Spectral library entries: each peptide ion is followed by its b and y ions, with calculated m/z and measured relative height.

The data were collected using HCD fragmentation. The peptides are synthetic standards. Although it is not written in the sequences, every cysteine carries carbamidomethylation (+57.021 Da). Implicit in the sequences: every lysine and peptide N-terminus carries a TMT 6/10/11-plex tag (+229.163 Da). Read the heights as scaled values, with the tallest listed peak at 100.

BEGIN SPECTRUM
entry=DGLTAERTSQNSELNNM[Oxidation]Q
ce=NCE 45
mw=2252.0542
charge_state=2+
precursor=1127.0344
Mz 147.076 Int 22 y1
Mz 294.112 Int 14 y2
Mz 345.197 Int 100 b1
Mz 402.219 Int 62 b2
Mz 515.303 Int 48 b3
Mz 580.809 Int 1 b9^2
Mz 616.350 Int 40 b4
Mz 644.838 Int 5 b10^2
Mz 687.387 Int 28 b5
Mz 701.860 Int 5 b11^2
Mz 745.376 Int 6 b12^2
Mz 809.897 Int 15 b13^2
Mz 816.430 Int 22 b6
Mz 866.439 Int 2 b14^2
Mz 923.461 Int 4 b15^2
Mz 980.482 Int 2 b16^2
Mz 1160.611 Int 2 b9
Mz 1288.669 Int 1 b10
Mz 1402.712 Int 1 b11
Mz 1618.787 Int 2 b13
Mz 1845.914 Int 1 b15
END SPECTRUM

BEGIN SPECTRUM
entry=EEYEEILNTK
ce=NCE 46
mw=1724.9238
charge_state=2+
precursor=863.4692
Mz 359.213 Int 82 b1
Mz 376.276 Int 47 y1
Mz 477.323 Int 22 y2
Mz 488.255 Int 100 b2
Mz 591.366 Int 16 y3
Mz 651.319 Int 42 b3
Mz 704.450 Int 11 y4
Mz 780.361 Int 83 b4
Mz 817.534 Int 3 y5
Mz 909.404 Int 84 b5
Mz 1022.488 Int 12 b6
END SPECTRUM

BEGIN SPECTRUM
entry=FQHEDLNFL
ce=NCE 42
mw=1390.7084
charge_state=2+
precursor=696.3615
Mz 132.102 Int 1 y1
Mz 279.170 Int 3 y2
Mz 377.239 Int 14 b1
Mz 386.203 Int 21 b4^2
Mz 443.716 Int 100 b5^2
Mz 444.217 Int 29 y7^2
Mz 500.258 Int 4 b6^2
Mz 505.297 Int 44 b2
Mz 506.297 Int 7 y4
Mz 557.280 Int 2 b7^2
Mz 642.356 Int 9 b3
Mz 771.399 Int 2 b4
Mz 886.426 Int 7 b5
Mz 887.426 Int 2 y7
END SPECTRUM

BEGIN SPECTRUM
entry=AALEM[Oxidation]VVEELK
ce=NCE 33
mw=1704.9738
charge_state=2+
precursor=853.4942
Mz 301.207 Int 69 b1
Mz 372.244 Int 96 b2
Mz 376.276 Int 100 y1
Mz 485.328 Int 72 b3
Mz 489.360 Int 63 y2
Mz 614.371 Int 85 b4
Mz 618.402 Int 48 y3
Mz 747.445 Int 50 y4
Mz 761.406 Int 23 b5
Mz 846.513 Int 70 y5
Mz 860.475 Int 24 b6
Mz 945.582 Int 25 y6
Mz 959.543 Int 12 b7
Mz 1088.586 Int 8 b8
Mz 1092.617 Int 7 y7
Mz 1217.629 Int 11 b9
Mz 1221.660 Int 6 y8
Mz 1330.713 Int 6 b10
Mz 1334.744 Int 3 y9
Mz 1405.781 Int 5 y10
END SPECTRUM

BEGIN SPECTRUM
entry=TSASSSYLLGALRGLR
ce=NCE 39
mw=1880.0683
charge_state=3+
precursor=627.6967
Mz 175.119 Int 100 y1
Mz 331.218 Int 18 b1
Mz 371.738 Int 12 y7^2
Mz 418.250 Int 12 b2
Mz 484.822 Int 6 y9^2
Mz 489.287 Int 12 b3
Mz 566.353 Int 6 y10^2
Mz 576.319 Int 18 b4
Mz 609.870 Int 12 y11^2
Mz 653.385 Int 12 y12^2
Mz 663.351 Int 24 b5
Mz 696.902 Int 12 y13^2
Mz 742.468 Int 29 y7
Mz 750.383 Int 82 b6
Mz 768.933 Int 12 b13^2
Mz 775.936 Int 41 y15^2
Mz 797.444 Int 12 b14^2
Mz 853.986 Int 29 b15^2
Mz 913.446 Int 59 b7
Mz 1026.531 Int 24 b8
END SPECTRUM

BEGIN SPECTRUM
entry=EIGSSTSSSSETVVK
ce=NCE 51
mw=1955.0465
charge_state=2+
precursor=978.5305
Mz 359.213 Int 100 b1
Mz 376.276 Int 24 y1
Mz 472.297 Int 19 b2
Mz 475.344 Int 10 y2
Mz 529.318 Int 21 b3
Mz 574.413 Int 3 y3
Mz 616.350 Int 17 b4
Mz 703.382 Int 11 b5
Mz 804.430 Int 5 b6
Mz 891.462 Int 3 b7
Mz 978.494 Int 3 b8
END SPECTRUM